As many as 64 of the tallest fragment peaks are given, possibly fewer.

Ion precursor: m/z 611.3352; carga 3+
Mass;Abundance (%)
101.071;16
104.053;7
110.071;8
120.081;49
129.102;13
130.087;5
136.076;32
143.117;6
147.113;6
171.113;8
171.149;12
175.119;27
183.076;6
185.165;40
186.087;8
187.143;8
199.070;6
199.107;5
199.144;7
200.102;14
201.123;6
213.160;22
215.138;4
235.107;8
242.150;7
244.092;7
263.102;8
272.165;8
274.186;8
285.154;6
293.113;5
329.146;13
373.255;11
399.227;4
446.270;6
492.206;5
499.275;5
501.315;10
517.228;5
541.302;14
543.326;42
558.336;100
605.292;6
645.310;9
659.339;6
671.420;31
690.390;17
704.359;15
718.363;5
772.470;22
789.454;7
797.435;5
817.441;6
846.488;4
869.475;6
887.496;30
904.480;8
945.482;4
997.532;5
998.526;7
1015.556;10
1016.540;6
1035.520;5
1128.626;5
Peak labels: 101.071 Q immonium | 136.076 Y immonium | 143.117 int(VA-28) | 171.113 int(VA) | 171.149 int(VV-28) | 175.119 y1 | 185.165 a2 | 186.087 int(GQ) | 187.143 int(TL-28) | 199.144 int(VV) | 200.102 int(AQ) | 213.160 b2 | 215.138 int(TL) | 242.150 int(LQ) | 244.092 int(QD) | 274.186 y2 | 285.154 int(GQV) | 293.113 int(EY) | 329.146 int(AQE) | 373.255 y3 | 492.206 int(AQEY) | 499.275 y9-18^2 | 501.315 y4 | 541.302 b5 | 558.336 y5 | 671.420 y6 | 704.359 b6 | 772.470 y7 | 789.454 a7 | 817.441 b7 | 869.475 y8-18 | 887.496 y8 | 997.532 y9-18 | 998.526 y9-17 | 1015.556 y9 | 1128.626 y10
Match: LVAQEYLQDTLGQVVR (0.99)
PTMs: none; Monoisotopic mass: 1830.9840 Da; Precursor error: -0.1 ppm; Matched intensity: 67%; Bonds covered: 12 of 15; Protein: RAS protein activator like-3 (Rasal3, Q8C2K5); Species: Mus musculus; Measured neutral mass: 1830.984 Da

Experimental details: Sample organism: Mus musculus. Sample conditions: genotype: wild type; material: spleen; extract: integral membrane fraction (carbonate-extracted); time: adult. Protease for the digest: trypsin.